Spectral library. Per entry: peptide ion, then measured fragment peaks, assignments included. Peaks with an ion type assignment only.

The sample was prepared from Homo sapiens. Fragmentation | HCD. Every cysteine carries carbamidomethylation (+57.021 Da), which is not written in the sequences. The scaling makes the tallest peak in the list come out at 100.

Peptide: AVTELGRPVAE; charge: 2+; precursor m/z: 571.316
143.118	50	a2
148.061	21	y1
169.133	5	internal-PV-CO
171.113	29	b2
197.128	8	internal-PV
201.122	5	internal-VT
203.103	24	internal-TE-CO
213.088	10	internal-TE-H2O
214.129	5	internal-GR
219.098	8	y2
231.098	42	internal-TE
254.150	11	b3-H2O
344.183	10	internal-TEL
355.204	7	b7-H2O++
383.193	5	b4-H2O
415.218	13	y4
628.344	100	y6
727.415	13	b7
741.429	88	y7
870.469	26	y8
971.520	32	y9
Est. probability: 0.99